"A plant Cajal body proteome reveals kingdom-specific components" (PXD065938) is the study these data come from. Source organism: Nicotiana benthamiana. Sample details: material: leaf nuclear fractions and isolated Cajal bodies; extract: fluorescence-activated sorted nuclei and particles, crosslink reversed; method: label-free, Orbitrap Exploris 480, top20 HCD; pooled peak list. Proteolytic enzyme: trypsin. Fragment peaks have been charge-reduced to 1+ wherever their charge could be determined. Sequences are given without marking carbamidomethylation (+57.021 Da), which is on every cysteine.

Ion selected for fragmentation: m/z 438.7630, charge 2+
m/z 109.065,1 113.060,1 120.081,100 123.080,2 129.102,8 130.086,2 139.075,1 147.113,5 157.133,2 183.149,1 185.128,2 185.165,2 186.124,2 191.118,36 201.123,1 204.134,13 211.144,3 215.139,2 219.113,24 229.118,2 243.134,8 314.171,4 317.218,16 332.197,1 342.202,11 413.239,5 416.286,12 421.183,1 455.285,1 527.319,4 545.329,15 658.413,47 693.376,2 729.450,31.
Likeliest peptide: FALEVLGK
Assignment confidence: 0.99
Could also be: none
Modifications: none
Chemical formula: C42H69N9O11
Calculated monoisotopic mass: 875.5117 Da
Precursor error: -0.2 ppm
Intensity explained: 96%
Bonds covered: 7 of 7
Stretches of unproven order: none
Ion assignments: imm(F) (120.081), y6 (658.413), a2 (191.118), y7 (729.450), b2 (219.113), y3 (317.218), y5 (545.329), y2 (204.134), y4 (416.286), internal-LEV (342.202), y1-H2O (129.102), internal-LE (243.134), internal-ALEV (413.239), y1 (147.113), internal-ALE (314.171), y5-H2O (527.319), y1-NH3 (130.086), internal-LE-CO (215.139), y2-H2O (186.124), internal-AL (185.128), internal-AL-CO (157.133), internal-EV (229.118), b3 (332.197), internal-LEVL (455.285), internal-EV-CO (201.123)